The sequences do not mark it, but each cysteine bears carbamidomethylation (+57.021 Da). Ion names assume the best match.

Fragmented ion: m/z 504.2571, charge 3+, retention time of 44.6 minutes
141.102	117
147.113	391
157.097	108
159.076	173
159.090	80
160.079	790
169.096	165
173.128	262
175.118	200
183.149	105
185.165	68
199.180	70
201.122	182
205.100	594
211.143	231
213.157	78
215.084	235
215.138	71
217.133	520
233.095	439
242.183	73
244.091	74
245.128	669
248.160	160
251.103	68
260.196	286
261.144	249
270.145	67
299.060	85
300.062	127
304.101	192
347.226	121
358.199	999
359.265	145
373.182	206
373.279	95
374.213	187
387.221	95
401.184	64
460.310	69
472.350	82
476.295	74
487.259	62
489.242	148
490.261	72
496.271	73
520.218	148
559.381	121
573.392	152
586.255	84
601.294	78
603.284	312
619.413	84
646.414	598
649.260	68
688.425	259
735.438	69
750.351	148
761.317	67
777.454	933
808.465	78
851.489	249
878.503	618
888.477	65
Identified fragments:
y1: 147.113
y2: 260.196
y3: 373.279
y4: 472.350
y5: 619.413
y8^2: 496.271
b3: 373.182
b4: 520.218
b5: 649.260
y2-H2O: 242.183
Proposed peptides:
- RTDM[+15.9949]ENEFVIIK (probable)
Modified residues: oxidation on M4 | Formula: C65H107N17O22S | Precursor mass error: -0.2 ppm | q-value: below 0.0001
Likely co-fragmented peptide: KVTHAVVTVPAYFNDAQR [z=4] - y1 175.118, y3 374.213, y4 489.242, y5 603.284, y6 750.351

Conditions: The sample under study is from Bos taurus. Sample conditions: material: anterior pituitary; time: 21 weeks of age. Enzymatic digestion was performed using trypsin. These are HCD spectra acquired on Q Exactive HF.